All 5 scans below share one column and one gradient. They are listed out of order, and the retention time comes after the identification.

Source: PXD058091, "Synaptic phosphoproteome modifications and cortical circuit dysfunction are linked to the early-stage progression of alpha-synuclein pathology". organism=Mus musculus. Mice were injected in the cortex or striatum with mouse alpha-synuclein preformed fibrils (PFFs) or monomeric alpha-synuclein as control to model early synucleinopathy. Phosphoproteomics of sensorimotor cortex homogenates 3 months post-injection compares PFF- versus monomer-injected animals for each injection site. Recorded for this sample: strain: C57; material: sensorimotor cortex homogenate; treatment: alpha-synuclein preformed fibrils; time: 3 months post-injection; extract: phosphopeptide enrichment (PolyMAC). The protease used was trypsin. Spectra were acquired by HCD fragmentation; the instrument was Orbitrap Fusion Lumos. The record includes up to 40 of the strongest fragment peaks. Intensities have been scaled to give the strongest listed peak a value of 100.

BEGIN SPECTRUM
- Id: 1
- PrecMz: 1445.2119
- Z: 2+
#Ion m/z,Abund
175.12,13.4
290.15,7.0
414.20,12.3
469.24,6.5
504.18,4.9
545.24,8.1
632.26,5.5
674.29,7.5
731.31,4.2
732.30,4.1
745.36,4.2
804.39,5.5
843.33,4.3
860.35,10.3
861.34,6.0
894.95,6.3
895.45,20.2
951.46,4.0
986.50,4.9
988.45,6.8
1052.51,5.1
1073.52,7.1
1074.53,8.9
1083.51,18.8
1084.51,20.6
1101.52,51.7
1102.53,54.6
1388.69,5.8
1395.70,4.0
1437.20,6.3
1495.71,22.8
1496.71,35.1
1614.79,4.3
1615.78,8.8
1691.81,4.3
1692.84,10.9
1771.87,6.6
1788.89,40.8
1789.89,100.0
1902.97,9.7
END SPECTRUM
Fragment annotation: 175.12 = y1 | 290.15 = y2 | 804.39 = y7 | 951.46 = y8 | 1052.51 = y9 | 1495.71 = y13 | 1691.81 = y15 | 1788.89 = y16 | 894.95 = y16++ | 414.20 = b4 | 545.24 = b5 | 674.29 = b6 | 731.31 = b7 | 860.35 = b8 | 988.45 = b9 | 1101.52 = b10 | 1771.87 = y16-NH3 | 843.33 = b8-NH3 | 1083.51 = b10-H2O | 1084.51 = b10-NH3 | 1692.84 = b16-NH3 | 1102.53 = b10 13C | 1496.71 = y13 13C
Best hit: DLQGMEGEKLPPVPFAQTFGTNLEDR
Reliability: 99%
Recorded at 91.1 min

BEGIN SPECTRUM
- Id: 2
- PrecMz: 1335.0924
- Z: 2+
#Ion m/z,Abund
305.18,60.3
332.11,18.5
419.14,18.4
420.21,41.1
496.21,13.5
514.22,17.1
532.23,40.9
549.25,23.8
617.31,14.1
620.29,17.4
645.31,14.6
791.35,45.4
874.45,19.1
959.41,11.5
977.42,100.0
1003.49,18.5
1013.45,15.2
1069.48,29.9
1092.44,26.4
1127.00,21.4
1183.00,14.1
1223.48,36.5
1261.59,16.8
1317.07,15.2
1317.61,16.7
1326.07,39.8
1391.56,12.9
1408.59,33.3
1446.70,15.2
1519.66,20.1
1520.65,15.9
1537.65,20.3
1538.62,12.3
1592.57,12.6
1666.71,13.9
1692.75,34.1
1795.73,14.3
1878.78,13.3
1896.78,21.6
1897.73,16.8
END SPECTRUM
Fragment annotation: 305.18 = y3 | 420.21 = y4 | 549.25 = y5 | 620.29 = y6 | 791.35 = y8 | 977.42 = y10 | 1092.44 = y11 | 1223.48 = y12 | 1408.59 = y14 | 1537.65 = y15 | 1666.71 = y16 | 1795.73 = y17 | 1896.78 = y18 | 1069.48 = y20++ | 1127.00 = y21++ | 532.23 = b5 | 645.31 = b6 | 874.45 = b8 | 1003.49 = b9 | 1261.59 = b11 | 1446.70 = b13 | 1692.75 = b15 | 1183.00 = b22++ | 959.41 = y10-H2O | 1391.56 = y14-NH3 | 1878.78 = y18-H2O | 514.22 = b5-H2O | 617.31 = a6 | 1326.07 = parent-H2O++ | 332.11 = internal-TDD | 419.14 = internal-STDD
Best hit: LSTDDLKTEEEGKMDGEGNAEDGTK
Reliability: 99%
Recorded at 31.1 min

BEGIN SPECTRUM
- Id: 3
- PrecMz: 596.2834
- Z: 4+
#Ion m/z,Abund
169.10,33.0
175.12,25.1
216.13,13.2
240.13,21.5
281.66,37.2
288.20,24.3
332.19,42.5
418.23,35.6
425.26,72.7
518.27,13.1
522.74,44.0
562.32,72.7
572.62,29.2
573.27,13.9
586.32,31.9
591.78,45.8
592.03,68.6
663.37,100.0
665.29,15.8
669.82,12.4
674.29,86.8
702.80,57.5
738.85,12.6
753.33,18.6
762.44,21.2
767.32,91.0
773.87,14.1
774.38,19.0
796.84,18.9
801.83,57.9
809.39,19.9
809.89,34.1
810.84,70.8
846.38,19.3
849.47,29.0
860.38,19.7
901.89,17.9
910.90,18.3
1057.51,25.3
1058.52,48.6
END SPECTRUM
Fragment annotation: 175.12 = y1 | 288.20 = y2 | 425.26 = y3 | 562.32 = y4 | 281.66 = y4++ | 663.37 = y5 | 332.19 = y5++ | 762.44 = y6 | 849.47 = y7 | 518.27 = y9++ | 669.82 = y12++ | 522.74 = b8++ | 573.27 = b9++ | 674.29 = b11++ | 702.80 = b12++ | 767.32 = b13++ | 810.84 = b14++ | 860.38 = b15++ | 910.90 = b16++ | 665.29 = b11-H2O++ | 801.83 = b14-H2O++ | 901.89 = b16-H2O++ | 591.78 = parent-H2O++++ | 592.03 = parent-NH3++++
Best hit: ERREEQTDTSDGESVTHHIR
Reliability: 99%
Recorded at 12.9 min

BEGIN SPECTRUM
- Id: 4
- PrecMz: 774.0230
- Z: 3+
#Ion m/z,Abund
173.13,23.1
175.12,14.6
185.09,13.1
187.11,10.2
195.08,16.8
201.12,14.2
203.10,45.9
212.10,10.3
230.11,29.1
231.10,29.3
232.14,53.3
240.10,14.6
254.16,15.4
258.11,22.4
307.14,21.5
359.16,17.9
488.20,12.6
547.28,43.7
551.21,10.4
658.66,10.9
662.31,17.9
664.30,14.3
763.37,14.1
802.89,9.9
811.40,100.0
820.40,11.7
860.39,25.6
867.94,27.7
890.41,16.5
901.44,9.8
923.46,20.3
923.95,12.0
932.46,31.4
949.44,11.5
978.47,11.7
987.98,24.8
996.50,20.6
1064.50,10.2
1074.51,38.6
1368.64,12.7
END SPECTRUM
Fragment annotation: 175.12 = y1 | 232.14 = y2 | 547.28 = y5 | 662.31 = y6 | 890.41 = y8 | 1074.51 = y10 | 860.39 = y15++ | 231.10 = b2 | 359.16 = b3 | 488.20 = b4 | 1368.64 = y13-H3PO4 | 811.40 = y15-H3PO4++ | 867.94 = y16-H3PO4++ | 932.46 = y17-H3PO4++ | 996.50 = y18-H3PO4++ | 203.10 = a2 | 173.13 = internal-SL-CO | 185.09 = internal-PS | 201.12 = internal-SL | 230.11 = internal-EQ-CO | 240.10 = internal-EQ-H2O | 254.16 = internal-PR | 258.11 = internal-EQ
Best hit: TEQELPRPQS(ph)PSDLDSLDGR
Reliability: 99%
Recorded at 52.3 min

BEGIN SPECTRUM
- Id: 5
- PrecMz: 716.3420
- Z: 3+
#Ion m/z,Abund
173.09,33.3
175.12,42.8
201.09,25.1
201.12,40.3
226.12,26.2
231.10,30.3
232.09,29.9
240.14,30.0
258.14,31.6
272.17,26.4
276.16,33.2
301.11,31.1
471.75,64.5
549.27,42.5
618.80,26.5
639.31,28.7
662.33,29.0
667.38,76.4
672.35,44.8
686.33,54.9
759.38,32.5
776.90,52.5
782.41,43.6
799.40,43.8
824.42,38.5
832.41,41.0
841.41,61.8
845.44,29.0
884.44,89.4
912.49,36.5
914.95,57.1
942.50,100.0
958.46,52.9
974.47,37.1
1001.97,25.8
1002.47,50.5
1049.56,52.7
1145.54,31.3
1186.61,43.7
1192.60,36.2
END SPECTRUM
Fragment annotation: 276.16 = y2 | 549.27 = y4 | 686.33 = y5 | 799.40 = y6 | 912.49 = y7 | 1049.56 = y8 | 1186.61 = y9 | 662.33 = y10++ | 776.90 = y12++ | 841.41 = y13++ | 914.95 = y14++ | 958.46 = y15++ | 639.31 = y15+++ | 1001.97 = y16++ | 232.09 = b3 | 258.14 = y2-H2O | 832.41 = y13-H2O++ | 301.11 = b4-H2O | 231.10 = internal-ET | 1002.47 = y16++ 13C
Best hit: SGSSFETQHHHLLHC(cam)LEK
Reliability: 99%
Recorded at 25.2 min